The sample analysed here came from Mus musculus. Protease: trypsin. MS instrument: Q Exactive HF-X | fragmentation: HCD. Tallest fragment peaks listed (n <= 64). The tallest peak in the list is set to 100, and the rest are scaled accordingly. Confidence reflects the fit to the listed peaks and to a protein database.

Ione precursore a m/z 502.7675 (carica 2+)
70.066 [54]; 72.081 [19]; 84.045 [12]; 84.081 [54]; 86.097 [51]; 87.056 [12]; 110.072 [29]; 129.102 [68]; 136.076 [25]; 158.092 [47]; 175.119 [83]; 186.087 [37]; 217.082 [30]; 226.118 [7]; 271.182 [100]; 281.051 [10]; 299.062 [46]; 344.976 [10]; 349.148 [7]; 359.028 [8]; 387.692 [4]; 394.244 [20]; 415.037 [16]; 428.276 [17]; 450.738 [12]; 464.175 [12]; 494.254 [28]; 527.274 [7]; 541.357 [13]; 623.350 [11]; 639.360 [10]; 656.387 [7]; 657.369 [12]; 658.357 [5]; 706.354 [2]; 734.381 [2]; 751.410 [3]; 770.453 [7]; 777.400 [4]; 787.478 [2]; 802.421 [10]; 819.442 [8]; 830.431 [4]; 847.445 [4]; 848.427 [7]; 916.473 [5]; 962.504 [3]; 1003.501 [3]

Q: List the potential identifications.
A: NAYDIPRR [high, 99%]

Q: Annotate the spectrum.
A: [(175.119, "y1"), (428.276, "y3"), (541.357, "y4"), (271.182, "y4^2"), (656.387, "y5"), (819.442, "y6"), (186.087, "b2"), (349.148, "b3"), (464.175, "b4"), (830.431, "b7"), (639.360, "y5-17"), (802.421, "y6-17"), (87.056, "a1"), (158.092, "a2"), (494.254, "precursor-17^2"), (70.066, "immonium P"), (86.097, "immonium L/I"), (136.076, "immonium Y")]

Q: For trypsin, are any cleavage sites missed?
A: Missed sites: 1, after R7.

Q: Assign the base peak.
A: Peak at m/z 271.182, assigned y4^2: the last 4 residues (IPRR), charge 2+.

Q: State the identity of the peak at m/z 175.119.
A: The peak at m/z 175.119 comes from y1, that is, the last residue (R), charge 1+.